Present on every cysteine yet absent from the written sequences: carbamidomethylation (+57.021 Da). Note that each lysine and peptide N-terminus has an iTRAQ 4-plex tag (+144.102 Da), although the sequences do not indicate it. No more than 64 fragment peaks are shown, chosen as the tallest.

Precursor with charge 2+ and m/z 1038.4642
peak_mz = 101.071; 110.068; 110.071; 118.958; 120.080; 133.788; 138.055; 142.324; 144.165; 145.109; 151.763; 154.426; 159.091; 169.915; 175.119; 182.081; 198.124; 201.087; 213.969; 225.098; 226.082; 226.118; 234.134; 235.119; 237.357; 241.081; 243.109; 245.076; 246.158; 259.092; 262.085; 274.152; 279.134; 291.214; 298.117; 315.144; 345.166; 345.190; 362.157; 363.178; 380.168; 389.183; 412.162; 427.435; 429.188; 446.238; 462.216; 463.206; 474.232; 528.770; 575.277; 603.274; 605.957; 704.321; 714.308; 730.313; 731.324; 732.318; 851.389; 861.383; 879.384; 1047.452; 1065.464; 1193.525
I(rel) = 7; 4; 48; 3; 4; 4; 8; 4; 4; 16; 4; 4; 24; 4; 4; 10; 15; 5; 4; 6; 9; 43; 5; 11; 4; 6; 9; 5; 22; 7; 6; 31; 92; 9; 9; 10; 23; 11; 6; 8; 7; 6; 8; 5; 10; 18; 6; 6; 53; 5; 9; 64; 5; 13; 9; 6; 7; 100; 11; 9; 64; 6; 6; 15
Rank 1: EAEEEFWQNQHPQPY
Certainty: 99%
PTMs: only the fixed ones; Calculated monoisotopic mass: 2074.9143 Da; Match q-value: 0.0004; From protein: NADH dehydrogenase [ubiquinone] 1 beta subcomplex subunit 9 (Ndufb9, Q9CQJ8); Stretches of unproven order: N9-Q13
Marked peaks:
m/z 101.071: Imm-Q
m/z 110.071: Imm-H
m/z 120.080: Imm-F
m/z 145.109: tag ion
m/z 159.091: Imm-W
m/z 182.081: y1
m/z 198.124: PQ-CO internal
m/z 201.087: AE internal
m/z 226.118: PQ internal
m/z 235.119: HP internal
m/z 241.081: EE-H2O internal
m/z 243.109: QN internal
m/z 246.158: a1
m/z 259.092: EE internal
m/z 274.152: b1
m/z 279.134: y2
m/z 315.144: WQ internal
m/z 345.190: b2
m/z 363.178: QHP internal
m/z 380.168: NQH internal
m/z 389.183: y3-H2O
m/z 429.188: WQN internal
m/z 446.238: a3
m/z 462.216: FWQ internal
m/z 474.232: b3
m/z 575.277: a4
m/z 603.274: b4
m/z 704.321: a5
m/z 714.308: b5-H2O
m/z 732.318: b5
m/z 851.389: a6
m/z 861.383: b6-H2O
m/z 879.384: b6
m/z 1047.452: b7-H2O
m/z 1065.464: b7
m/z 1193.525: b8

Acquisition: The sample was prepared from Mus musculus. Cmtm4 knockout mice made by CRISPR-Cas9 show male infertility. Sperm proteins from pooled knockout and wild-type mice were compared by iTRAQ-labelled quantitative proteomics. Recorded for this sample: material: sperm; itraq mix: Cmtm4 knockout and wild type. Protease: trypsin. Spectrometer: Q Exactive.